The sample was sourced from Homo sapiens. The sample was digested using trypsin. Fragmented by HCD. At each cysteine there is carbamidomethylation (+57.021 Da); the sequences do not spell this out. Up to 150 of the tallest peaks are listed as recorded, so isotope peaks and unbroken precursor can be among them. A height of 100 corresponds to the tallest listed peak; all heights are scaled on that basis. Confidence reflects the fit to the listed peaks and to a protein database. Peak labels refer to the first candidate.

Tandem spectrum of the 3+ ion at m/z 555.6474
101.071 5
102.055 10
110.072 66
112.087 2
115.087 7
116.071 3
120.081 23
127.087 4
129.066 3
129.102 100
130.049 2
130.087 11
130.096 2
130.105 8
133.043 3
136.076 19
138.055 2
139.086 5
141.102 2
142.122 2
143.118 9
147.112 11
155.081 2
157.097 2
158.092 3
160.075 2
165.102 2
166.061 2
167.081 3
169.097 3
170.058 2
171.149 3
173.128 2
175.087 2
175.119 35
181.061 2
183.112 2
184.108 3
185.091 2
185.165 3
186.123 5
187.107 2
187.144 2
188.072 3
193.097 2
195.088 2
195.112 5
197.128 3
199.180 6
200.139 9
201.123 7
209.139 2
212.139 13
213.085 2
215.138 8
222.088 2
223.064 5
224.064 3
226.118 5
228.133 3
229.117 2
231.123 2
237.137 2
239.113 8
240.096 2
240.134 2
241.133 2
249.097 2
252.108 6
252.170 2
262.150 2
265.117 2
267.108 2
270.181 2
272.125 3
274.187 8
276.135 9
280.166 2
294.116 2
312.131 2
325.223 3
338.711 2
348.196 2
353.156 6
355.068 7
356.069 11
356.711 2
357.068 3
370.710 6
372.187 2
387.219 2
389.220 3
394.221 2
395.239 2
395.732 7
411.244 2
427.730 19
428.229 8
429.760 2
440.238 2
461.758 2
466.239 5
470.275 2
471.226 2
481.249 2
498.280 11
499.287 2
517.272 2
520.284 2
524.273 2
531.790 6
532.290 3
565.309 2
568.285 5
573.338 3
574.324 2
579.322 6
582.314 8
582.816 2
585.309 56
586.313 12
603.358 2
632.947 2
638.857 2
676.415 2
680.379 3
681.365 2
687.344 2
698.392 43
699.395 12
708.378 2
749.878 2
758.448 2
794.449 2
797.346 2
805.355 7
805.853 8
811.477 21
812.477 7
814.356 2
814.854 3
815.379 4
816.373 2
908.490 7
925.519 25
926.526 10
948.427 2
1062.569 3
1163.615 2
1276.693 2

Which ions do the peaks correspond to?
110.072 = imm H, 112.087 = imm R-NH3, 158.092 = y1-NH3, 173.128 = LS-CO internal, 175.119 = y1, 183.112 = LS-H2O internal, 187.144 = LT-CO internal, 195.112 = b3++, 197.128 = LT-H2O internal, 200.139 = NL-CO internal, 201.123 = LS internal, 212.139 = b2-CH4SO, 215.138 = LT internal, 228.133 = NL internal, 239.113 = TH internal, 241.133 = y4-NH3++, 252.108 = HN internal, 274.187 = y2, 276.135 = b2, 294.116 = SSH-H2O internal, 312.131 = SSH internal, 325.223 = b3-CH4SO, 353.156 = THN internal, 370.710 = b6++, 372.187 = b3-NH3, 389.220 = b3, 394.221 = y3-NH3, 411.244 = y3, 427.730 = b7++, 428.229 = b7++ isotope, 466.239 = LTHN internal, 481.249 = y4-NH3, 498.280 = y4, 499.287 = y4 isotope, 531.790 = y9++, 532.290 = y9++ isotope, 568.285 = y5-NH3, 582.314 = y10++, 582.816 = y10++ isotope, 585.309 = y5, 586.313 = y5 isotope, 603.358 = b5, 638.857 = y11++, 676.415 = b6-CH4SO, 680.379 = y6-H2O, 681.365 = y6-NH3, 698.392 = y6, 699.395 = y6 isotope, 794.449 = y7-NH3, 811.477 = y7, 812.477 = y7 isotope, 908.490 = y8-NH3, 925.519 = y8, 926.526 = y8 isotope, 1062.569 = y9, 1163.615 = y10, 1276.693 = y11

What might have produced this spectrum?
M(ox)KLLTHNLLSSHVR
Match probability: 0.99

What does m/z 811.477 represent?
That's y7 at m/z 811.477, in other words the last 7 residues (LLSSHVR), charge 1+.

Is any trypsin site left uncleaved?
1, after K2.

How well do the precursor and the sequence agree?
m/z calculated: 555.6470. Resulting error: +0.7 ppm.